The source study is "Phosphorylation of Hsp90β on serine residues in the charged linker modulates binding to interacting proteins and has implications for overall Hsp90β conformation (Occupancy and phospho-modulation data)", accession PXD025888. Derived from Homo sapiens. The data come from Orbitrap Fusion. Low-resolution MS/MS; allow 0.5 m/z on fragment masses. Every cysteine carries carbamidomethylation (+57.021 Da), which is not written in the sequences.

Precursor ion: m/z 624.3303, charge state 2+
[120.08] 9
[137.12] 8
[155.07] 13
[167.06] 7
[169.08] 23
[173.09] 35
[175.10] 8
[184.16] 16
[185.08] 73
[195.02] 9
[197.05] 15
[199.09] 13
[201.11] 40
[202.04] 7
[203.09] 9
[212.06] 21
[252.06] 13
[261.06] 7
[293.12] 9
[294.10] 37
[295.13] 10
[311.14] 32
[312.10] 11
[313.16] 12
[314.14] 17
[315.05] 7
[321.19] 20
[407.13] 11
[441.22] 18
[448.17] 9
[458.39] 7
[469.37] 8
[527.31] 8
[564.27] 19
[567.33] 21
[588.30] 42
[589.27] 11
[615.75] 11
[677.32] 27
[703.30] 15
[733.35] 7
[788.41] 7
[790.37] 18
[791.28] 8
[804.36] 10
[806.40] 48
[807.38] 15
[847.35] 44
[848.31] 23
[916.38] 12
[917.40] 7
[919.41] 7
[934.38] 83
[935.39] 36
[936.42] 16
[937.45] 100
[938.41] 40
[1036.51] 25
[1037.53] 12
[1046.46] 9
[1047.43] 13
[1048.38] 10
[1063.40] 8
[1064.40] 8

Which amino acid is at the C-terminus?
R (arginine).

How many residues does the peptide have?
Residues: 10.

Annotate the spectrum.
[(185.08, "y1"), (321.19, "y2"), (564.27, "y4"), (677.32, "y5"), (806.40, "y6"), (937.45, "y7"), (469.37, "y7++"), (1036.51, "y8"), (567.33, "y9++"), (212.06, "b2"), (311.14, "b3"), (1063.40, "b9"), (167.06, "y1-H2O"), (788.41, "y6-H2O"), (919.41, "y7-H2O"), (195.02, "b2-NH3"), (293.12, "b3-H2O"), (294.10, "b3-NH3"), (1046.46, "b9-NH3"), (184.16, "a2"), (807.38, "y6 isotope"), (938.41, "y7 isotope"), (1037.53, "y8 isotope")]

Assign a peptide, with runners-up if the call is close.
{"NPVMELNEK(+8)R(+10)": "99%"}

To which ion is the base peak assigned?
The peak at m/z 937.45 is the ion y7, which here means the last 7 residues (MELNEKR), charge 1+.

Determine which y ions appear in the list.
y1, y2, y4, y5, y6, y7, y8 and y9.

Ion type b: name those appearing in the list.
b2, b3 and b9.

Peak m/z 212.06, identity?
m/z 212.06 is due to b2, that is, the first 2 residues (NP), charge 1+.